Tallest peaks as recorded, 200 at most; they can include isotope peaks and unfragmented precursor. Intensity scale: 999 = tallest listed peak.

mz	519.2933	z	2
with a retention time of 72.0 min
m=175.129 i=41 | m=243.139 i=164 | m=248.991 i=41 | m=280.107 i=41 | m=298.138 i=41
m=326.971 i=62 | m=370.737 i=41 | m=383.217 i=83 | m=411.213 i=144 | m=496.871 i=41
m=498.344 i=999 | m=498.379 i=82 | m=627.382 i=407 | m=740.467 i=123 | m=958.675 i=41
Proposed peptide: [Gln->pyro-Glu]-QWLEPLLR
How sure: 90%
Formula: C50H76N12O12 | Theoretical neutral mass: 1036.5706 Da | Mass error: +1.4 ppm | Matched intensity: 69% | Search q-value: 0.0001 | From protein: Acyl-CoA dehydrogenase family member 11 (Acad11, Q80XL6) | Residues: 489-496 | Protein's organism: Mus musculus | Neutral mass: 1036.572 Da
Peak identities:
* 280.11 = b_2-H2O
* 370.74 = y_6(2+)
* 498.34 = y_4
* 627.38 = y_5
* 740.47 = y_6

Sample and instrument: Species of origin: Mus musculus. Proteins were subjected to digestion with trypsin. The instrument was TripleTOF 5600.